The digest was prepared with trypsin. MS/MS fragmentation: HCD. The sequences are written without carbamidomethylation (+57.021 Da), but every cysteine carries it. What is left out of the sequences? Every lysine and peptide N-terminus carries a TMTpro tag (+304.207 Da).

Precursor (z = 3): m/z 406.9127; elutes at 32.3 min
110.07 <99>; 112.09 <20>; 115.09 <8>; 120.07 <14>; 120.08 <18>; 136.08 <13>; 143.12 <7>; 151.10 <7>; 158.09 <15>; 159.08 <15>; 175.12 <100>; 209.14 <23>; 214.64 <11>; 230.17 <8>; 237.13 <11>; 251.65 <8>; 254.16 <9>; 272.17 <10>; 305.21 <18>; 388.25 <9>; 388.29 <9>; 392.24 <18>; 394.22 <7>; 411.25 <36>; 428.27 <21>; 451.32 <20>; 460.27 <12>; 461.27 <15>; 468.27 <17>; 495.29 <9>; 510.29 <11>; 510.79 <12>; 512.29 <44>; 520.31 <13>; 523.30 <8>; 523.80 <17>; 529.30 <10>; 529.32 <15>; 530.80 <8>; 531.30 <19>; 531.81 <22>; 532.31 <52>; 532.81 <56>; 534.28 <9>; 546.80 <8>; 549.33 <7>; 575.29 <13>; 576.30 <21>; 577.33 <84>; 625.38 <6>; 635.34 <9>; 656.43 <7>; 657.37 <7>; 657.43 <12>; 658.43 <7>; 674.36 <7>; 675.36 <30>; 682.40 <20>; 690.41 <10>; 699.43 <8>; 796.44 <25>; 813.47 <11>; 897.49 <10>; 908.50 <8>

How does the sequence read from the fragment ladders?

The precursor has m/z 406.9127 and charge 3+, which gives a neutral mass of 1217.716 Da.

With water plus a proton (19.018) as the starting point, the y ladder from the C-terminus reads:
y1 175.12: +156.10 = R
y3 428.27: +253.15 = a gap that may be P + R (this step gives no order)
y4 529.32: +101.05 = T
y6 699.43: +170.11 = a gap that may be A + V, or G + L/I (this step gives no order)
y7 813.47: +114.04 = N
From the end of the y ladder to the whole peptide (MH+): 405.25 = T with the terminal +304.21

The b series goes from the N-terminus, and its starting value is a proton (1.007):
b2 520.31: +519.30 = a gap that may be N + T, or Q + S, after taking off the terminal +304.21 (this step gives no order)
b3 577.33: +57.02 = G
b4 690.41: +113.08 = L/I

From these steps alone: TNGLT(253.15 Da)R. Mass does not tell L from I, so L stands for either.

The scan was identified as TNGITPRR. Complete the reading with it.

Gap 253.15 -> PR (253.154)
Whole peptide: calculated 1217.717 Da, measured 1217.716.

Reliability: 99%
Assignments:
* 175.12 = y1
* 577.33 = b3
* 512.29 = y4-NH3
* 411.25 = y3-NH3
* 796.44 = y7-NH3
* 428.27 = y3
* 682.40 = y6-NH3
* 112.09 = imm. R-NH3
* 305.21 = intact tag
* 529.32 = y4
* 158.09 = y1-NH3
* 520.31 = b2
* 813.47 = y7
* 214.64 = y3 2+
* 690.41 = b4
* 699.43 = y6
* 549.33 = a3
* 625.38 = y5-NH3